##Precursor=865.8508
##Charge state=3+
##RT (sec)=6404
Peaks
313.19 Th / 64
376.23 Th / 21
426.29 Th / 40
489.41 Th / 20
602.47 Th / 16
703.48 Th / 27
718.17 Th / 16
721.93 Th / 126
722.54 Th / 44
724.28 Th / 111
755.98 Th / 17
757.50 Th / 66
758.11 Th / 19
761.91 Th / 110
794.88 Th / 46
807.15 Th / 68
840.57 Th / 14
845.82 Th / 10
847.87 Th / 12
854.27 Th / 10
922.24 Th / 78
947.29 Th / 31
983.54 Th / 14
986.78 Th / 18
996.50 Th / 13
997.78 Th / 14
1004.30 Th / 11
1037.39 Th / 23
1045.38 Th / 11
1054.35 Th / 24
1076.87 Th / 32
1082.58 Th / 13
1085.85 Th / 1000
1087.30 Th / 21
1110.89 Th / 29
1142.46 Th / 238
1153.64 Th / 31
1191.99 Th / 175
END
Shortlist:
* NVVLPTETEVAPAK[TMT6plex]DVTLLK[TMT6plex] | 0.99
Mods: a TMT 6/10/11-plex tag on K14 and a TMT 6/10/11-plex tag on K20; Precursor mass error: +0.2 ppm; Matched intensity: 91%; Bonds covered: 12 of 19; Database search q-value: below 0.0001; Species: Homo sapiens; Measured neutral mass: 2594.531 Da
Annotated peaks: 1085.85 y16²⁺; 1142.46 y17²⁺; 1191.99 y18²⁺; 721.93 y9²⁺; 724.28 y16³⁺; 761.91 y17³⁺; 922.24 y13²⁺; 807.15 y11²⁺; 757.50 y10²⁺; 313.19 b3; 794.88 y18³⁺; 426.29 b4; 1076.87 y16-H2O²⁺; 947.29 b16²⁺; 1153.64 b11; 1110.89 b19²⁺; 703.48 y4; 1054.35 b18²⁺; 1037.39 y15²⁺; 376.23 y1; 489.41 y2; 602.47 y3; 983.54 b9; 1082.58 b10

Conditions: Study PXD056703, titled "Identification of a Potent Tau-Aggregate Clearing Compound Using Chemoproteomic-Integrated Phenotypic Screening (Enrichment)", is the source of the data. Origin (species): Homo sapiens. Chemoproteomic target identification for a tau-aggregate clearing compound: SH-SY5Y cells were treated with photoaffinity/alkyne probe compounds with or without excess competitor compound, and probe-labelled proteins were enriched and quantified by TMT multiplexing. The study aims to find the protein targets (e.g. ER thioredoxin-domain proteins) that mediate tau aggregate clearance. Experimental condition: strain: SH-SY5Y; material: cell lysate; extract: streptavidin enrichment of probe-labelled proteins. Protease: trypsin. MS/MS on Orbitrap Fusion Lumos, fragmentation by CID. The fragment scans are low resolution (about ±0.5 m/z).